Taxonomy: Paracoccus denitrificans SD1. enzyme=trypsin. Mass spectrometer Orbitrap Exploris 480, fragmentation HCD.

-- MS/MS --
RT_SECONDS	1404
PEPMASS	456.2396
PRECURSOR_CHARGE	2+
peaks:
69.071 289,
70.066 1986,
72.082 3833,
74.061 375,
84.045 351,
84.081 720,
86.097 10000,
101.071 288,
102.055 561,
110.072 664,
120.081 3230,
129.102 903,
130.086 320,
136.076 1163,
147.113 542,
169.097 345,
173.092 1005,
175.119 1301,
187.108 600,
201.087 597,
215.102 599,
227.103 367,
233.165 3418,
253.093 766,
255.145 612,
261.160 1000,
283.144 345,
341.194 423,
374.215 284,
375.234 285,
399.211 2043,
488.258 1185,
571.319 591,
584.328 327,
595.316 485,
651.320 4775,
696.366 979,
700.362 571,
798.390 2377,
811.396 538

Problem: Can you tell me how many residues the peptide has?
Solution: 7 amino acid residues.

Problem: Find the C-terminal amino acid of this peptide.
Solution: R, arginine.

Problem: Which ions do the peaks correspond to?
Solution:
y1: 175.12
y3: 374.22
y4: 488.26
y5: 651.32
y6: 798.39
b2: 261.16
a2: 233.17
imm. Q-NH3: 84.05
imm. L/I: 86.10
imm. Q: 101.07
imm. F: 120.08
imm. Y: 136.08

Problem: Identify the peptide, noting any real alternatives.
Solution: IFYNQAR
Reliability: near certain, 99%
Could also be: none close